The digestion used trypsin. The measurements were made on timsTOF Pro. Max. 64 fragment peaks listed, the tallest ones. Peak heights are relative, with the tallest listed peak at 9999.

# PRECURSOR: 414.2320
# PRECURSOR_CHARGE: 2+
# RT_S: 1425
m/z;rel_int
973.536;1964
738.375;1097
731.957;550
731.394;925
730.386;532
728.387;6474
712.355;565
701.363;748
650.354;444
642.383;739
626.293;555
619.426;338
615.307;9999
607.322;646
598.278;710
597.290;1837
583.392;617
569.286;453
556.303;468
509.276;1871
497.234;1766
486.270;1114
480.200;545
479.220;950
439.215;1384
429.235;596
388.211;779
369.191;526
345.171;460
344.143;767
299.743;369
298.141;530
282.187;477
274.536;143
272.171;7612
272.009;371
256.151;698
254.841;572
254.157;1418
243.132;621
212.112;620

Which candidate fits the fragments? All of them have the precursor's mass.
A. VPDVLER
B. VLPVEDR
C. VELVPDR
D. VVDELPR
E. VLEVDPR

(E)

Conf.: 98%
Matched peaks: {"243.132": "int LE", "272.171": "y2", "344.143": "int EVD", "369.191": "y3-H2O", "486.270": "y4", "556.303": "b5", "597.290": "y5-H2O", "598.278": "y5-NH3", "615.307": "y5", "728.387": "y6"}